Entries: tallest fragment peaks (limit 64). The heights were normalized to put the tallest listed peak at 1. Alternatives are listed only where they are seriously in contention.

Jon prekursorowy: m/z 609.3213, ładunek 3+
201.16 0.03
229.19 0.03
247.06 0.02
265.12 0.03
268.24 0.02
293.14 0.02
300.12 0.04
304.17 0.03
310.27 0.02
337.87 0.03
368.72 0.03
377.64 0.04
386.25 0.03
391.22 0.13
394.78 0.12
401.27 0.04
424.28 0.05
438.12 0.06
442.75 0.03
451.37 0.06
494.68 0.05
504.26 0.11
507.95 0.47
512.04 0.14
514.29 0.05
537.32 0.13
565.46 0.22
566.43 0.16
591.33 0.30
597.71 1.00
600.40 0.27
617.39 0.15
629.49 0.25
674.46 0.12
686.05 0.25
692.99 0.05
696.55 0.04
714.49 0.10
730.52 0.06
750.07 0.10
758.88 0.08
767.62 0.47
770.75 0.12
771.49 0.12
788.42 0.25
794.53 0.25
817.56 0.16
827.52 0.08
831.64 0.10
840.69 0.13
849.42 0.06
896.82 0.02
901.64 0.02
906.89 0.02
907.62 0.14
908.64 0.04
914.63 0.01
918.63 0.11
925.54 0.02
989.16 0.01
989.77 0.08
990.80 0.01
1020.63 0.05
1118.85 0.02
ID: EYYLKDIINHLNYK
Estimated confidence: almost certain
PTMs: none | Chemical formula: C86H128N20O24 | Theoretical neutral mass: 1824.9410 Da | Matched intensity: 47% | Cleavages seen: 11 of 13 | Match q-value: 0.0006 | Protein match: Transcriptional regulator SarA (sarA, A6QES8) | Residues: 50-63 | Residues whose order the peaks leave open: E1-Y2, Y13-K14
Ion assignments:
ion	m/z
y2	310.27
y3	424.28
y4	537.32
y5	674.46
y5^2	337.87
y6	788.42
y6^2	394.78
y7	901.64
y7^2	451.37
y8^2	507.95
y9^2	565.46
y10^2	629.49
y11^2	686.05
y12^2	767.62
y12^3	512.04
b7	925.54
y6-NH3	771.49
b3-H2O	438.12
b6-H2O	794.53
b8-H2O	1020.63
b11-H2O^2	692.99
b12-H2O^2	750.07
b13-H2O^2	831.64
a2	265.12

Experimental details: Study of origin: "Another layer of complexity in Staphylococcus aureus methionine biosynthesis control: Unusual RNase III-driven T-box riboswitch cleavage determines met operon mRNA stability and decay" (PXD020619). Organism of origin: Staphylococcus aureus subsp. aureus str. Newman. Glass-bead lysis, TCEP reduction, iodoacetamide alkylation, tryptic in-solution digest, C18 ZipTip desalting; nanoLC (20 cm C18, 180 min acetonitrile gradient) on Orbitrap Elite/Velos Pro, full scan at 60,000 resolution, top-20 CID MS/MS in ion trap. Experimental condition: strain: Newman; material: cells; medium: chemically defined medium without methionine; treatment: methionine addition after methionine deprivation; dose: 10 mM methionine. The protease here was trypsin. MS2 resolution: low (0.5 m/z tolerance).